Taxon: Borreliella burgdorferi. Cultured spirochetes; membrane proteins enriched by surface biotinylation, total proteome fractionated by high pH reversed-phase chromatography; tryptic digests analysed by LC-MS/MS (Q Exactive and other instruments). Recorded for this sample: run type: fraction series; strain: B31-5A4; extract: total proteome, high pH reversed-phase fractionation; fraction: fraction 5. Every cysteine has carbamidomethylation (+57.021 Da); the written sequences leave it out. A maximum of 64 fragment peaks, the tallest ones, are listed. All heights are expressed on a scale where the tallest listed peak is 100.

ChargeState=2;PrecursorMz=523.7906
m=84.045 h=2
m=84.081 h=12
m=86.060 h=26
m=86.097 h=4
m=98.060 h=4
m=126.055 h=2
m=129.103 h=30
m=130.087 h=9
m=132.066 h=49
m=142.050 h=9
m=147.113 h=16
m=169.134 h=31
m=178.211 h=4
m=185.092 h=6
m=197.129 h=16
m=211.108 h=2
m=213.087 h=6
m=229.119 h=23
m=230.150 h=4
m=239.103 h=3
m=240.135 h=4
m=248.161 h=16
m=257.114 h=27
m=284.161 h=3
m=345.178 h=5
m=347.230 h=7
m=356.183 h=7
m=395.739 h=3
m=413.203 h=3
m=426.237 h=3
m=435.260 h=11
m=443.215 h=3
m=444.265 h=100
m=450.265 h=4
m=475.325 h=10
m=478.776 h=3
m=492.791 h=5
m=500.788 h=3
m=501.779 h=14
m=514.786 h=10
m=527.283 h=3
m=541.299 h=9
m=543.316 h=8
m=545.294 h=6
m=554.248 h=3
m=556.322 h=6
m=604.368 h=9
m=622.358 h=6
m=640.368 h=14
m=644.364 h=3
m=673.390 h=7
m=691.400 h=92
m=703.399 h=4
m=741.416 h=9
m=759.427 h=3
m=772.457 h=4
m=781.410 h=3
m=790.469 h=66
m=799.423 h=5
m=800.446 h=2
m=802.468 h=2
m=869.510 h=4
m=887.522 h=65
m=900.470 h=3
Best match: (+42.01)-N(+0.98)VVKTDLSK (99%)
Mods: acetylation on the N-terminus and deamidation on N1
Error: +1.1 ppm
Backbone bonds with an ion: 4 of 8
Explained peaks:
147.113	y(1)
347.230	y(3)
691.400	y(6)
790.469	y(7)
395.739	y(7)++
257.114	b(2)
356.183	b(3)
900.470	b(8)
129.103	y(1)-H2O
130.087	y(1)-NH3
545.294	y(5)-H2O
673.390	y(6)-H2O
772.457	y(7)-H2O
239.103	b(2)-H2O
284.161	b(5)-H2O++
229.119	a(2)
514.786	parent-H2O++
345.178	internal-KTD
84.081	immonium K-NH3
86.097	immonium L/I